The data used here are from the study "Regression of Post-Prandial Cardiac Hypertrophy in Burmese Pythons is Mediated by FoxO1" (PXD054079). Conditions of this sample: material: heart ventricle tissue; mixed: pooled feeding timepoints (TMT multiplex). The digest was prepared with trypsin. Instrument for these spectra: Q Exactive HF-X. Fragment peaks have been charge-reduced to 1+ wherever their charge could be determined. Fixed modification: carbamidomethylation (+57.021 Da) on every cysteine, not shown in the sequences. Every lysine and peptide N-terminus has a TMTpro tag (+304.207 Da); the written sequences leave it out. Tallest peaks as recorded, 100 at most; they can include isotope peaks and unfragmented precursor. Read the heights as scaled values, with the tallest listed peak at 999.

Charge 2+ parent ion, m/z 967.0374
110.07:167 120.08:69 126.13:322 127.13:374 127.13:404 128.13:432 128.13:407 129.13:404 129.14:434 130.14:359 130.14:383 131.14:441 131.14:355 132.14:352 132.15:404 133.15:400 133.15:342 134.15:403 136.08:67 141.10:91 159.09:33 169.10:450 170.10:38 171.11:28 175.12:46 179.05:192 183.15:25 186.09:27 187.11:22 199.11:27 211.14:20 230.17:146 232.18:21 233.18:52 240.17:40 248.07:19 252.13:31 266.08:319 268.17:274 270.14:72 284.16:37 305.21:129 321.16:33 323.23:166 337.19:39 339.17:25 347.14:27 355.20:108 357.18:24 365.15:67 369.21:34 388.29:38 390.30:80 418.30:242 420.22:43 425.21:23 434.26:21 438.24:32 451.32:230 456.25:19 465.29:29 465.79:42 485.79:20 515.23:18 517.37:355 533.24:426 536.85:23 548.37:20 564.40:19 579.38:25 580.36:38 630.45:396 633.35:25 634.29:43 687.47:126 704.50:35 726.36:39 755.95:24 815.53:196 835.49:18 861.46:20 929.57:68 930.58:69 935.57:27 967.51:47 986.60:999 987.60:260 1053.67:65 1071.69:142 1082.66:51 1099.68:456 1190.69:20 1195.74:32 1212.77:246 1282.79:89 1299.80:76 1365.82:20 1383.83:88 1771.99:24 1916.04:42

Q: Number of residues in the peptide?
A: Residue count: 16.

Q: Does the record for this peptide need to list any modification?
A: No, none to report.

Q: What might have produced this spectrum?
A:
1) LVIGQNGILSTPAVSC - 0.99

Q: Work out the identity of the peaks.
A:
* 126.13 = reporter ion
* 127.13 = reporter ion
* 127.13 = reporter ion
* 128.13 = reporter ion
* 128.13 = reporter ion
* 129.13 = reporter ion
* 129.14 = reporter ion
* 130.14 = reporter ion
* 130.14 = reporter ion
* 131.14 = reporter ion
* 131.14 = reporter ion
* 132.14 = reporter ion
* 132.15 = reporter ion
* 133.15 = reporter ion
* 133.15 = reporter ion
* 134.15 = reporter ion
* 141.10 = int. PA-CO
* 169.10 = int. PA
* 170.10 = int. PA iso1
* 171.11 = int. IG
* 179.05 = y1+
* 186.09 = int. GQ
* 187.11 = int. VS
* 199.11 = int. TP
* 248.07 = y2-H2O+
* 252.13 = int. TPA-H2O
* 266.08 = y2+
* 268.17 = int. PAV
* 270.14 = int. TPA
* 305.21 = cleaved tag
* 347.14 = y3-H2O+
* 355.20 = int. PAVS
* 357.18 = int. STPA
* 365.15 = y3+
* 369.21 = int. TPAV
* 390.30 = a1+
* 418.30 = b1+
* 515.23 = y5-H2O+
* 517.37 = b2+
* 533.24 = y5+
* 630.45 = b3+
* 634.29 = y6+
* 687.47 = b4+
* 815.53 = b5+
* 929.57 = b6+
* 930.58 = b6+ iso1
* 986.60 = b7+
* 987.60 = b7+ iso1
* 1071.69 = a8+
* 1082.66 = b8-NH3+
* 1099.68 = b8+
* 1195.74 = b9-NH3+
* 1212.77 = b9+
* 1299.80 = b10+

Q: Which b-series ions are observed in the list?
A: b1, b2, b3, b4, b5, b6, b7, b8, b9 and b10.

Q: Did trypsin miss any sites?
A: No missed cleavages.

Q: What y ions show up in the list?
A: y1, y2, y3, y5 and y6.

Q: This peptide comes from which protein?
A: Phosphoglucomutase-like protein 5 (PGM5, A0A9F2WHC1), residues 91 to 106; it is shared, with other genes numbering 1.